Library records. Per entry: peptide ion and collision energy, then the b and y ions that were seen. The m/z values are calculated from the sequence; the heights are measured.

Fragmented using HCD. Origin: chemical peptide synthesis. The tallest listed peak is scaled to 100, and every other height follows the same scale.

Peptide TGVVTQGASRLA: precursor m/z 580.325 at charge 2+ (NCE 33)
159.076	7	b2
203.139	4	y2
258.145	51	b3
351.698	5	y7^2
357.213	17	b4
359.240	6	y3
402.222	15	y8^2
446.272	17	y4
451.756	1	y9^2
458.261	8	b5
479.259	4	b10^2
517.309	13	y5
574.331	86	y6
586.320	2	b6
702.389	39	y7
714.378	2	b8
803.437	100	y8
902.505	6	y9
957.511	1	b10

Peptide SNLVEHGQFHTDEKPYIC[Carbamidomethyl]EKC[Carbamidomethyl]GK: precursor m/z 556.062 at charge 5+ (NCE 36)
147.113	26	y1
202.082	100	b2
204.134	27	y2
315.166	14	b3
364.165	71	y3
385.516	7	y9^3
447.712	7	y7^2
492.260	41	y4
529.244	17	y8^2
543.253	7	y13^3
577.770	64	y9^2
588.940	6	y14^3
621.302	32	y5
637.962	6	y15^3
641.818	12	y10^2
683.313	6	b12^2
699.656	11	y17^3
706.339	11	y11^2
745.342	11	y18^3
762.348	4	b19^3
763.853	9	y12^2
781.333	97	y6
814.376	16	y13^2
882.906	8	y14^2
894.417	45	y7
956.440	5	y15^2
1057.480	22	y8
1154.533	68	y9

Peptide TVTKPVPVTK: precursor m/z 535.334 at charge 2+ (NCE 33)
147.113	15	y1
201.123	35	b2
248.160	33	y2
302.171	9	b3
320.705	2	y6^2
347.229	2	y3
362.224	5	b7^2
384.753	6	y7^2
430.266	2	b4
435.276	10	y8^2
444.282	83	y4
484.811	4	y9^2
527.319	3	b5
543.350	5	y5
626.387	14	b6
640.403	100	y6
723.440	4	b7
768.498	15	y7
822.508	9	b8
869.545	46	y8
923.556	2	b9

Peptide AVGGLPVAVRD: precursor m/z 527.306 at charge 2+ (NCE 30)
134.045	4	y1
171.113	16	b2
228.134	6	b3
285.156	12	b4
290.146	3	y2
328.690	15	y6^2
385.232	1	y7^2
389.214	2	y3
398.240	8	b5
460.251	4	y4
559.320	3	y5
656.373	100	y6
769.457	4	y7
826.478	4	y8
883.500	52	y9

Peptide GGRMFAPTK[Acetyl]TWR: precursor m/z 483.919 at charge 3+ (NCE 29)
175.119	11	y1
271.151	5	b3
275.134	3	b5^2
310.652	6	b6^2
316.679	4	y4^2
359.179	10	b7^2
361.198	14	y2
367.203	2	y5^2
402.192	7	b4
409.703	2	b8^2
415.730	60	y6^2
462.246	46	y3
494.755	9	b9^2
549.260	30	b5
620.297	100	b6
632.352	40	y4
668.353	2	y10^2
733.399	39	y5
818.398	7	b8
830.452	41	y6
988.503	4	b9

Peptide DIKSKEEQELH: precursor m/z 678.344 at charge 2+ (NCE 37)
156.077	100	y1
229.118	2	b2
269.161	19	y2
357.213	3	b3
398.203	4	y3
444.245	5	b4
456.725	2	y7^2
500.241	2	y8^2
526.262	3	y4
564.288	11	y9^2
572.340	1	b5
620.830	4	y10^2
655.305	4	y5
701.383	2	b6
784.347	7	y6
830.425	1	b7
912.442	7	y7
999.474	16	y8
1087.527	3	b9
1127.569	4	y9
1200.611	2	b10

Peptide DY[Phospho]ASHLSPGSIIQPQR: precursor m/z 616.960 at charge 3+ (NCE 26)
175.119	7	y1
200.619	7	y3^2
264.648	2	y4^2
321.190	13	y5^2
359.064	7	b2
377.732	3	y6^2
384.142	5	b6^2
400.230	97	y3
427.658	11	b7^2
476.184	5	b8^2
498.285	40	y9^2
504.695	9	b9^2
528.289	76	y4
541.801	4	y10^2
548.211	25	b10^2
604.753	15	b11^2
641.373	100	y5
654.192	7	b5
661.295	7	b12^2
725.324	12	b13^2
745.907	4	y14^2
754.457	12	y6
767.276	12	b6
841.489	7	y7
854.308	35	b7
898.510	10	y8
995.563	12	y9
1008.382	9	b9
1082.595	3	y10
1095.414	17	b10
1208.498	15	b11
1321.582	6	b12